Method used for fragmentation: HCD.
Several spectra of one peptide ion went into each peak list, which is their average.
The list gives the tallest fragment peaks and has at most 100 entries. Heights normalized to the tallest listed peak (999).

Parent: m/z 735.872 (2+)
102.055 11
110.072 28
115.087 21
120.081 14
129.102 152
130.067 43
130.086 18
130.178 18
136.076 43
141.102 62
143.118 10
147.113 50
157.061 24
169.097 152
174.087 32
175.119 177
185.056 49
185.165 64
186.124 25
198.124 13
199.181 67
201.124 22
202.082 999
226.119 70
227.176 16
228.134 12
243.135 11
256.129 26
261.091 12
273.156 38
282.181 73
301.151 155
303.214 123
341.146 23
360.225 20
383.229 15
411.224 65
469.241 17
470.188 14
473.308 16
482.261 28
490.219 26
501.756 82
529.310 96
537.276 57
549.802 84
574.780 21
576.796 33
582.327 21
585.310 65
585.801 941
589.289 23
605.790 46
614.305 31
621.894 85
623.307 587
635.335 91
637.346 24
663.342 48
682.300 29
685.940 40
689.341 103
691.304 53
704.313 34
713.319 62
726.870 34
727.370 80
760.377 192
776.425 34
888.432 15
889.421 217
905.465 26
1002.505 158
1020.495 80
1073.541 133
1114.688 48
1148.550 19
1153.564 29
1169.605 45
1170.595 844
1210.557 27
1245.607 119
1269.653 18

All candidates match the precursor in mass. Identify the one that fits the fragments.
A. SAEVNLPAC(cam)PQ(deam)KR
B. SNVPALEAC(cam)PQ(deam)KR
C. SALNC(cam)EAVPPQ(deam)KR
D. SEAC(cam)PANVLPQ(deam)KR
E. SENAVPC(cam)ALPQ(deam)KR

The answer is B. Totals of matched b and y ions: 6 for A, 18 for B, 3 for C, 3 for D and 3 for E.

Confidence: firm, 99%
Explained peaks: 102.06 E immonium, 141.10 PA-CO internal, 169.10 PA internal, 174.09 a2, 175.12 y1, 185.06 b2-NH3, 202.08 b2, 243.14 LE internal, 273.16 a3, 282.18 PAL internal, 301.15 b3, 303.21 y2, 411.22 PALE internal, 469.24 b5, 482.26 PALEA internal, 501.76 y8^2+, 529.31 y4, 537.28 y9^2+, 576.80 y10-H2O^2+, 582.33 b6, 585.80 y10^2+, 635.34 y11^2+, 689.34 y5, 726.87 prec-H2O^2+, 760.38 y6, 889.42 y7, 1002.51 y8, 1073.54 y9, 1153.56 y10-NH3, 1170.60 y10, 1269.65 y11